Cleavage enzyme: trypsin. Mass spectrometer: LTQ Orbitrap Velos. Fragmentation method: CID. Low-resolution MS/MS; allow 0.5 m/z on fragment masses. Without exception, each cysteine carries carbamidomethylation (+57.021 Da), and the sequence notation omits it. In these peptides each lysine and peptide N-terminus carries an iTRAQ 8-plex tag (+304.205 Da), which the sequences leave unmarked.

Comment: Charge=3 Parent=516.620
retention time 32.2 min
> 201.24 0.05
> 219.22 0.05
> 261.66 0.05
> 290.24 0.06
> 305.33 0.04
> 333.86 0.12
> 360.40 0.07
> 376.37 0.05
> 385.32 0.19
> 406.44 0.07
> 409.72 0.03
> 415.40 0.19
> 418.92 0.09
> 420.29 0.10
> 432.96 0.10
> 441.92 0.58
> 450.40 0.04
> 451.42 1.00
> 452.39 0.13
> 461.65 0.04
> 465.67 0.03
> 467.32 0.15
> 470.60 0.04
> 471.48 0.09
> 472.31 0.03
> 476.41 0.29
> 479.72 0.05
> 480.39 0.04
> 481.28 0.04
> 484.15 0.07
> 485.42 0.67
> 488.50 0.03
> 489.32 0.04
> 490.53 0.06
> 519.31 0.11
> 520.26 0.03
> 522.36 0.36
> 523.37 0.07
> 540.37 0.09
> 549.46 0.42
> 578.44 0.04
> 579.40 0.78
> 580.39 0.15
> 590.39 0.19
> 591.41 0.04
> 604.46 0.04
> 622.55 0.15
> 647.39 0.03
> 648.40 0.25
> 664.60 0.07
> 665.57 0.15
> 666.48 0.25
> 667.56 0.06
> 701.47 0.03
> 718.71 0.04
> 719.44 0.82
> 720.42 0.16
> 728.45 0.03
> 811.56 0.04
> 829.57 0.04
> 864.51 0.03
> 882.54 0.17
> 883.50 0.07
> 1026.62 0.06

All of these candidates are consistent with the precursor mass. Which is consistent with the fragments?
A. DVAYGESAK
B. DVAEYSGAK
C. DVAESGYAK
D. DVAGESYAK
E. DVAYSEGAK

B - DVAEYSGAK. Per candidate, the matched b and y ions number 9 for A, 16 for B, 11 for C, 9 for D and 10 for E.

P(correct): 99%
Fragment assignments: 451.42 is y1 | 719.44 is b4 | 579.40 is y3 | 485.42 is b6 2+ | 441.92 is b5 2+ | 549.46 is b8 2+ | 522.36 is y2 | 476.41 is b6-H2O 2+ | 666.48 is y4 | 648.40 is y4-H2O | 415.40 is y5 2+ | 590.39 is b3 | 882.54 is b5 | 720.42 is b4 iso1 | 580.39 is y3 iso1 | 452.39 is y1 iso1 | 333.86 is y4 2+ | 519.31 is b2 | 432.96 is b5-H2O 2+ | 420.29 is b1 | 540.37 is b8-H2O 2+ | 883.50 is b5 iso1 | 523.37 is y2 iso1 | 360.40 is b4 2+ | 290.24 is y3 2+ | 667.56 is y4 iso1 | 1026.62 is b7 | 479.72 is y6 2+ | 591.41 is b3 iso1 | 829.57 is y5 | 864.51 is b5-H2O | 701.47 is b4-H2O | 520.26 is b2 iso1